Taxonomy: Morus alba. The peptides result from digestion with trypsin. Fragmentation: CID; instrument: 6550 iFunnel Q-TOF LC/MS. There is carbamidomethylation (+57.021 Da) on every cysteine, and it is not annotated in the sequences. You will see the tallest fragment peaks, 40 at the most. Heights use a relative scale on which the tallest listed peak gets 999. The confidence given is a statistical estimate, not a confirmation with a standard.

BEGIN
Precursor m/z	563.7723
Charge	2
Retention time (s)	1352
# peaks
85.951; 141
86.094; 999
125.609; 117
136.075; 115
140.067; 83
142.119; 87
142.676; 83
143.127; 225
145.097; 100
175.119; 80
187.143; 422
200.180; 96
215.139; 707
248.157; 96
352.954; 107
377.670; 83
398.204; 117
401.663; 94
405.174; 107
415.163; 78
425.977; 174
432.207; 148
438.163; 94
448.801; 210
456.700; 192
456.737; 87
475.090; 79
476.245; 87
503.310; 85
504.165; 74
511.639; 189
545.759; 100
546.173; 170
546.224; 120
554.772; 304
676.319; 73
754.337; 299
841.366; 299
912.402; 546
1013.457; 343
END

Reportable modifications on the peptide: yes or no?
No, none to report.

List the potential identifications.
LTASYDTAER
Probability: 99%
Not ruled out: none

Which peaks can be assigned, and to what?
| m/z | ion |
|---|---|
| 86.094 | L/I immonium |
| 136.075 | Y immonium |
| 175.119 | y1+ |
| 187.143 | a2+ |
| 215.139 | b2+ |
| 377.670 | y6++ |
| 456.700 | y8++ |
| 476.245 | y4+ |
| 754.337 | y6+ |
| 841.366 | y7+ |
| 912.402 | y8+ |
| 1013.457 | y9+ |

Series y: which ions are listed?
y1, y4, y6, y7, y8 and y9.

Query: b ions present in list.
b2.

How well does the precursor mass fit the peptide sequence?
A theoretical m/z of 563.7724 puts the error at -0.2 ppm.

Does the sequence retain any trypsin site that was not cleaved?
Zero.